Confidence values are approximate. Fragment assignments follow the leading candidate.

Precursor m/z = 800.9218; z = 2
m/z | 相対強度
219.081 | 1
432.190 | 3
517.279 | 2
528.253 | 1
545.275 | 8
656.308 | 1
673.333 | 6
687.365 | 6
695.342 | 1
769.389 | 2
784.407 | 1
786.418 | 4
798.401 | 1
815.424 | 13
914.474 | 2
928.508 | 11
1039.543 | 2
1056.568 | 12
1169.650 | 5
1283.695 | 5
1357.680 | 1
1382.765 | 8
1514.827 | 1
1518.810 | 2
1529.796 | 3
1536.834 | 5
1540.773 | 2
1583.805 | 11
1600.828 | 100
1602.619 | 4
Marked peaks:
687.365: y5
815.424: y6
928.508: y7
1056.568: y8
1169.650: y9
1283.695: y10
1382.765: y11
1529.796: y12
219.081: b2
432.190: b4
545.275: b5
673.333: b6
786.418: b7
914.474: b8
1357.680: b11
798.401: y6-NH3
1039.543: y8-NH3
528.253: b5-NH3
656.308: b6-NH3
769.389: b7-NH3
517.279: a5
1600.828: prec
Call: AM[Oxidation]VNLQIQK[hydroxyisobutyryl]DNPK
ID confidence: very likely, 90%
Mods: oxidation on M2 and hydroxyisobutyrylation on K9
Molecular formula: C68H117N19O23S
Theoretical neutral mass: 1599.8290 Da
Precursor error: +0.0 ppm
Matched intensity: 88%
Backbone bonds with an ion: 9 of 12
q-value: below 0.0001
From protein: CDGSH iron-sulfur domain-containing protein 1 (Cisd1, Q91WS0)
Protein positions: 43-55

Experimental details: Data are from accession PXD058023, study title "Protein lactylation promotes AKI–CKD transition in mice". Sample from Mus musculus. Conditions of this sample: material: kidney. Enzymatic digestion was performed using trypsin. The measurements were made on timsTOF Pro. Charge deconvolution was applied to those fragments whose charge was readable.